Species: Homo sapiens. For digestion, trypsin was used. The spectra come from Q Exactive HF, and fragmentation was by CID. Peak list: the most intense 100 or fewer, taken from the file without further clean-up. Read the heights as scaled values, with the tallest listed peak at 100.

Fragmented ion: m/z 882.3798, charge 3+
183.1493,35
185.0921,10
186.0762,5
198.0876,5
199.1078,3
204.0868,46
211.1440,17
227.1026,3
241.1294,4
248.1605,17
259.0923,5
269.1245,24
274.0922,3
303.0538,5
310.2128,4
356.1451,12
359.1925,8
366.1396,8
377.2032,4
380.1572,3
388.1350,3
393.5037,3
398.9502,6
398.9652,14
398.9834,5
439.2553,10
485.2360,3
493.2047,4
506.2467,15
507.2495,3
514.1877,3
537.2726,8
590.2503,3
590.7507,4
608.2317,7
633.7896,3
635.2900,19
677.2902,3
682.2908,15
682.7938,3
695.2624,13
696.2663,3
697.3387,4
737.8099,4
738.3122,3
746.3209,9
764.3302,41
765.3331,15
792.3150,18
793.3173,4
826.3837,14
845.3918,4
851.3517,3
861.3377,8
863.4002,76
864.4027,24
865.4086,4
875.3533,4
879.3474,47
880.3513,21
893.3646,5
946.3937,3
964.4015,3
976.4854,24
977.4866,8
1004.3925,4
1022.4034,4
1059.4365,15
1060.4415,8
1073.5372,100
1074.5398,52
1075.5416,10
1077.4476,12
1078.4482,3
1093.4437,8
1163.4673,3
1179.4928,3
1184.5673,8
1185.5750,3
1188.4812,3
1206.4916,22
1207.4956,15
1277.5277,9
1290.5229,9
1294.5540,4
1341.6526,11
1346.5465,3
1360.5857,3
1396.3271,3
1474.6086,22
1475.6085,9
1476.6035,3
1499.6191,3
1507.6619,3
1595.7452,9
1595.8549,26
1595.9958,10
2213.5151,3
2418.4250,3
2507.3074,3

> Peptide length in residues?
23 amino acid residues.

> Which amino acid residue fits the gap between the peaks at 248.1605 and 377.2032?
The step is 129.0427; glutamate (E) has residue mass 129.0426 and matches it.

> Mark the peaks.
248.1605 = y2, 377.2032 = y3, 506.2467 = y4, 635.2900 = y5, 764.3302 = y6, 863.4002 = y7, 976.4854 = y8, 1073.5372 = y9, 537.2726 = y9++, 185.0921 = b2, 677.2902 = b6, 792.3150 = b7, 879.3474 = b8, 1077.4476 = b10, 1206.4916 = b11, 1277.5277 = b12, 359.1925 = y3-H2O, 746.3209 = y6-H2O, 845.3918 = y7-H2O, 1184.5673 = y10-NH3, 1341.6526 = y12-H3PO4, 861.3377 = b8-H2O, 1059.4365 = b10-H2O, 1188.4812 = b11-H2O, 1346.5465 = b13-H3PO4, 1474.6086 = b14-H3PO4, 737.8099 = b14-H3PO4++, 851.3517 = a8, 183.1493 = internal PI-CO, 199.1078 = internal PT, 211.1440 = internal PI, 227.1026 = internal PE, 259.0923 = internal EE, 310.2128 = internal PIV, 356.1451 = internal PEE, 388.1350 = internal EEE, 439.2553 = internal PIVE, 493.2047 = internal PEEH, 608.2317 = internal PEEHD, 695.2624 = internal PEEHDS, 697.3387 = internal PIVEEE, 507.2495 = y4 iso1, 696.2663 = internal PEEHDS iso1, 738.3122 = b14-H3PO4++ iso1, 765.3331 = y6 iso1, 793.3173 = b7 iso1, 864.4027 = y7 iso1, 865.4086 = y7 iso2, 880.3513 = b8 iso1, 977.4866 = y8 iso1, 1060.4415 = b10-H2O iso1, 1074.5398 = y9 iso1, 1075.5416 = y9 iso2, 1078.4482 = b10 iso1, 1185.5750 = y10-NH3 iso1, 1207.4956 = b11 iso1, 1475.6085 = b14-H3PO4 iso1, 1476.6035 = b14-H3PO4 iso2

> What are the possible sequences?
1) [Acetyl]-AAPEEHDSPTEAS[Phospho]QPIVEEEETK 0.99

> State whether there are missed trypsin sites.
No.